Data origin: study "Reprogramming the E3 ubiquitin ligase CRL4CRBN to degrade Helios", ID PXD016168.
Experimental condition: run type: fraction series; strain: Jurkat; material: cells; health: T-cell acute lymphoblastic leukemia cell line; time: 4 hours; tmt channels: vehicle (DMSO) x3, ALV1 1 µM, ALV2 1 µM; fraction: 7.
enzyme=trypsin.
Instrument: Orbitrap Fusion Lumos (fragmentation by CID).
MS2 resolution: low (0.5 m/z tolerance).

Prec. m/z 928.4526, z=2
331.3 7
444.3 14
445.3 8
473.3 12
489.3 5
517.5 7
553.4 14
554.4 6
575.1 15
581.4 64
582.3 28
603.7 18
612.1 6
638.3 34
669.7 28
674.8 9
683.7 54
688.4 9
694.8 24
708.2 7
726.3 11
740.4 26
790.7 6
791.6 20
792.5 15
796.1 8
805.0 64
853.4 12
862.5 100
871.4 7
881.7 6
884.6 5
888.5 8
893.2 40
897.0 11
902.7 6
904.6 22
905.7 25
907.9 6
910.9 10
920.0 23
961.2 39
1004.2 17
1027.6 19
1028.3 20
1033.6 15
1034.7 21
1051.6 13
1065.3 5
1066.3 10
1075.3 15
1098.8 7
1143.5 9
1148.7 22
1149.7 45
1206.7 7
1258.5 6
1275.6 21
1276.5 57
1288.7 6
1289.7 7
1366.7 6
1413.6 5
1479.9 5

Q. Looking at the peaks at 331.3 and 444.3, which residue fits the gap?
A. Difference 113.0, in line with leucine or isoleucine (L/I) (residue mass 113.1).

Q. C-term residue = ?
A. Aspartate, written D.

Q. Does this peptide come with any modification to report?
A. Yes, this peptide has a TMT 6/10/11-plex tag on the N-terminus and carbamidomethylation on C10.

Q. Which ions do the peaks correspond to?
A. y6 = 708.2; y9 = 1065.3; y11 = 1275.6; b1 = 331.3; b2 = 444.3; b3 = 581.4; b5 = 791.6; b6 = 904.6; b7 = 1033.6; b7^2 = 517.5; b8 = 1148.7; b8^2 = 575.1; b10^2 = 683.7; a3 = 553.4; b3 13C = 582.3

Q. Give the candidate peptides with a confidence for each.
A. (+229.16)-TLHPLLEDGC(+57.02)IEDD, high, 99%

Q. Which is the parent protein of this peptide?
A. E3 ubiquitin-protein ligase RNF213 (RNF213, Q63HN8), residues 2859 to 2872.

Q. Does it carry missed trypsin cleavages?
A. No, none.

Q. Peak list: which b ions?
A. b1, b2, b3, b5, b6, b7, b8 and b10.